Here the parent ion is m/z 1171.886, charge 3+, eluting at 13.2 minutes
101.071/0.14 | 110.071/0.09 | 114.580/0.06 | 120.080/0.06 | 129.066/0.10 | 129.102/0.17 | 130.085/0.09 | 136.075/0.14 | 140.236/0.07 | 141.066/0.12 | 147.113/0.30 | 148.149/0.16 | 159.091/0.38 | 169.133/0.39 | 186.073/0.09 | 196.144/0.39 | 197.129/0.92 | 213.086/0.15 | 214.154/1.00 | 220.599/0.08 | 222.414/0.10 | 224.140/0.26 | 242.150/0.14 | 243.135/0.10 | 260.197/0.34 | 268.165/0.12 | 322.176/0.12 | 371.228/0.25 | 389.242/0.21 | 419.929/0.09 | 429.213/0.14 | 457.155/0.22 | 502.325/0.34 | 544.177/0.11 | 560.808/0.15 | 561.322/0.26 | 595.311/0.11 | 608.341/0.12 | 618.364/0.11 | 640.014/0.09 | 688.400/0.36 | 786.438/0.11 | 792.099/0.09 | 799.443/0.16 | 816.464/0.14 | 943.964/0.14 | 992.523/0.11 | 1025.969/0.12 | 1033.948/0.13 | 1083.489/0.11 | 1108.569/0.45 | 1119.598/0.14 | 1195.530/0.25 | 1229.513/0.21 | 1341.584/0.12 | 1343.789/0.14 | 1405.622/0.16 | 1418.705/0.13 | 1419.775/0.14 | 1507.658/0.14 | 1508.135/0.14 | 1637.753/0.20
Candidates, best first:
  QLPVAHRPSVFQSPDEDEEEDYEQWLEIK [fairly confident, 90%]
Modified residues: none
Monoisotopic mass: 3512.6372 Da
Bond coverage: 9 of 28
Precursor neutral mass: 3512.636 Da
Residues whose order the peaks leave open: Q1-L2, P3-S13, P14-D21, Y22-E23
Ion assignments: a1 at 101.071; H immonium at 110.071; F immonium at 120.080; y1-H2O at 129.102; y1-NH3 at 130.085; Y immonium at 136.075; y1 at 147.113; W immonium at 159.091; internal PV-CO at 169.133; internal PV at 197.129; internal PD at 213.086; a2 at 214.154; b2-H2O at 224.140; b2 at 242.150; internal LE at 243.135; y2 at 260.197; internal PVA at 268.165; b3-NH3 at 322.176; y3-H2O at 371.228; y3 at 389.242; internal WLE at 429.213; internal PDED at 457.155; y4 at 502.325; internal PVAHR at 561.322; b11-NH3++ at 608.341; y5 at 688.400; y6-NH3 at 799.443; y6 at 816.464; b17-NH3++ at 943.964; y16++ at 1033.948; y8 at 1108.569

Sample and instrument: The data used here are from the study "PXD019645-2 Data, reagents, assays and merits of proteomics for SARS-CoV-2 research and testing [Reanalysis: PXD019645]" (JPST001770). Cleavage enzyme: trypsin. Instrument | Orbitrap Fusion Lumos.